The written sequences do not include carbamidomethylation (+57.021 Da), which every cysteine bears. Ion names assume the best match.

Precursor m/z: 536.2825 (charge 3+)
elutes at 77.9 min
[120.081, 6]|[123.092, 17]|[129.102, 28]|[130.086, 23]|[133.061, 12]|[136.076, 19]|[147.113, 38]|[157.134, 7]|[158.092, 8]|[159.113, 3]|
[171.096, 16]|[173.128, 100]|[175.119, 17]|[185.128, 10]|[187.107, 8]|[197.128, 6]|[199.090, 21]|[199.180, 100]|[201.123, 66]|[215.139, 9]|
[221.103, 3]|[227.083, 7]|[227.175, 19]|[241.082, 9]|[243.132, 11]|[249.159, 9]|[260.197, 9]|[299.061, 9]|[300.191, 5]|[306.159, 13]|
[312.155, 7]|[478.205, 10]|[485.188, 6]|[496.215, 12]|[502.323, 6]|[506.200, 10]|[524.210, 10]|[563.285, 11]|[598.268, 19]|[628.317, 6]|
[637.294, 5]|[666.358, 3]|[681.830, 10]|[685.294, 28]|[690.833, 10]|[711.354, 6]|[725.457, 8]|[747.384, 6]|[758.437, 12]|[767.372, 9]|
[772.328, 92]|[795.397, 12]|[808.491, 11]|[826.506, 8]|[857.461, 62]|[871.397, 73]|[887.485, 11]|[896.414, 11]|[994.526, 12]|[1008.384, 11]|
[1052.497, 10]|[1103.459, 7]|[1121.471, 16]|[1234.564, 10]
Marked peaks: 129.102 is y1-H2O+ | 130.086 is y1-NH3+ | 147.113 is y1+ | 199.180 is a2+ | 227.175 is b2+ | 260.197 is y2+ | 485.188 is int. PEEE | 502.323 is y4+ | 524.210 is int. Q(+0.98)EQH | 598.268 is int. PEEEL | 681.830 is y11-H2O++ | 690.833 is y11++ | 711.354 is int. PEEELI | 747.384 is y12++ | 857.461 is y7+ | 994.526 is y8+ | 1234.564 is b10+
Peptide: LIQ(+0.98)EQHPEEELIK 55%; else LIQEQ(+0.98)HPEEELIK 45%
Species: Mus musculus | Observed mass: 1605.826 Da

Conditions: Origin (species): Mus musculus. The sample: material: whole brain lysate immunoprecipitate; treatment: anti-Gαo IP, GDP; dose: 100 µM nucleotide; extract: gel plug in-gel tryptic digest. The protease used was trypsin. Instrument | Q Exactive Plus.